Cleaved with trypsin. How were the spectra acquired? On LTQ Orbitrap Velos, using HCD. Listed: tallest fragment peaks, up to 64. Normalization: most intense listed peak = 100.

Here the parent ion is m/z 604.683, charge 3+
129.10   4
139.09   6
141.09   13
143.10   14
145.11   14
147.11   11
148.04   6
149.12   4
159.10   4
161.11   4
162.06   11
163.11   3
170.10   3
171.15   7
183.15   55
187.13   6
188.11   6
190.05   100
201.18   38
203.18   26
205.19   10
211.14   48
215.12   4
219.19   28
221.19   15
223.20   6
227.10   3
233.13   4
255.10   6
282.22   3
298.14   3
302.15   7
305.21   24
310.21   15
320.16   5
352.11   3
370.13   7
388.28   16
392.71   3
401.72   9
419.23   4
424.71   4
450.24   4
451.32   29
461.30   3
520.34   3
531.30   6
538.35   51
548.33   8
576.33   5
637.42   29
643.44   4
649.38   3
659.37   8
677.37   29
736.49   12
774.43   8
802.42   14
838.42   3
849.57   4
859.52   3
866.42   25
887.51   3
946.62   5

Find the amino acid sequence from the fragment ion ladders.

From precursor m/z 604.683 and charge 3+, the neutral mass comes to 1811.027 Da.

Here is the y series, read from the C-terminus and starting from water plus a proton (19.018):
y1 451.32: +432.30 = K(+304.21)
y2 538.35: +87.03 = S
y3 637.42: +99.07 = V
y4 736.49: +99.07 = V
y5 849.57: +113.08 = L/I
y6 946.62: +97.05 = P
Interval from the last y ion to the full peptide (MH+): 865.41 = unidentified residues

The b series goes from the N-terminus, and its starting value is a proton (1.007):
b1 190.05: +189.04 = M(+15.99) with the terminal +42.01
b? 866.42: +676.37 = unidentified residues

Putting the steps together: (ac)-M(ox)<gap 676.37>PLVVSK(itraq8). This is not a full sequence. I and L are not distinguished.

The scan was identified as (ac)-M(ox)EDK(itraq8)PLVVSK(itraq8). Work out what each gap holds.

- EDK(itraq8): calculated 676.370, observed 676.37
Its calculated mass is 1811.032 Da, and the precursor gives 1811.027.

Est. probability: 0.99
Peak identities:
451.32	y1+
538.35	y2+
637.42	y3+
736.49	y4+
849.57	y5+
946.62	y6+
190.05	b1+
866.42	b4+
520.34	y2-H2O+
255.10	b2-CH4SO+
370.13	b3-CH4SO+
802.42	b4-CH4SO+
424.71	b4-H2O++
162.06	a1+
838.42	a4+
310.21	internal PLV
643.44	internal K(itraq8)PL
659.37	internal EDK(itraq8)-H2O
677.37	internal EDK(itraq8)
774.43	internal EDK(itraq8)P
305.21	tag ion